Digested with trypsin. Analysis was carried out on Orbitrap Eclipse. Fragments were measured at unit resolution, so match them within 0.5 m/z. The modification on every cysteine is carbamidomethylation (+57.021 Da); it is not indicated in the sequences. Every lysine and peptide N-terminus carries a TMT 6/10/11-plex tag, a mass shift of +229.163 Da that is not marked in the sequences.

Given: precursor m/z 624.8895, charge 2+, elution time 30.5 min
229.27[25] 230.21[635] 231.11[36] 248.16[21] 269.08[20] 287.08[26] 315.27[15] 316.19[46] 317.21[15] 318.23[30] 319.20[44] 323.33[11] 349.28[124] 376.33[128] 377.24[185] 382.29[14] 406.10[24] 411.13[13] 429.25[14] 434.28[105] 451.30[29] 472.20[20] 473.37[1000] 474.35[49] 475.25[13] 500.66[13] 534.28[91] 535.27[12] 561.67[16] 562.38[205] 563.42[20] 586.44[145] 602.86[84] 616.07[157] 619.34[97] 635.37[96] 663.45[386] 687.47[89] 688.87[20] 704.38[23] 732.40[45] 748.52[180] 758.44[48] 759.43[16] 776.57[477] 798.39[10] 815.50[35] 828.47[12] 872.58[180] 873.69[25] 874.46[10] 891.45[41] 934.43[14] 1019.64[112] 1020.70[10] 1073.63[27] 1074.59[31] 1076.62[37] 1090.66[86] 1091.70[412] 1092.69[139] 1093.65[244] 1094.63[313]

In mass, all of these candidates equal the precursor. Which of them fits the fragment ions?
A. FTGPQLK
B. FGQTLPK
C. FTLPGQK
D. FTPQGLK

The answer is B, FGQTLPK. The counts of b and y ions that match are 5 for A, 11 for B, 6 for C and 4 for D.

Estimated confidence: almost certain, 99%
Annotation: 349.28 a1, 376.33 y1, 377.24 b1, 434.28 b2, 473.37 y2, 474.35 y2 13C, 534.28 a3, 562.38 b3, 563.42 b3 13C, 586.44 y3, 616.07 p-H2O(2+), 635.37 a4, 663.45 b4, 687.47 y4, 748.52 a5, 758.44 b5-H2O, 776.57 b5, 815.50 y5, 872.58 y6, 873.69 y6 13C